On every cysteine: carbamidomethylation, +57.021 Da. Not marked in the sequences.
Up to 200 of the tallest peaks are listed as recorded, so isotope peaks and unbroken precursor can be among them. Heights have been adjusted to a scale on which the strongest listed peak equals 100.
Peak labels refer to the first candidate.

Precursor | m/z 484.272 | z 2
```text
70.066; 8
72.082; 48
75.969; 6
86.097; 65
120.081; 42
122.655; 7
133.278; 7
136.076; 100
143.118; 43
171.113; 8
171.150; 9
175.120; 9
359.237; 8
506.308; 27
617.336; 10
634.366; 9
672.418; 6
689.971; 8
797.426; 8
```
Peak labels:
- 175.120: y_1+
- 359.237: y_3+
- 506.308: y_4+
- 634.366: y_5+
- 797.426: y_6+
- 171.113: b_2+
- 617.336: y_5-NH3+
- 143.118: a_2+
- 86.097: immonium L/I
- 120.081: immonium F
- 136.076: immonium Y
Peptide call: GLYQFIAR
Conf.: secure
Modifications: none; Formula: C46H70N12O11; Calculated monoisotopic mass: 966.5287 Da; Bond coverage: 5 of 7; Protein's organism: Sordaria macrospora; Residues the ladder does not order: G1-L2, I6-A7

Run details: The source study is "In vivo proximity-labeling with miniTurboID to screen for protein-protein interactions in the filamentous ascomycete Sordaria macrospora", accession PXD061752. The sample was prepared from Sordaria macrospora. The sample: material: mycelium, biotin affinity-enriched proteins; medium: Biomalt maize medium. The proteins had been digested by trypsin. Analysis was carried out on Q Exactive HF. Multiply charged fragments may be listed at their singly charged m/z, since the data were charge-deconvoluted.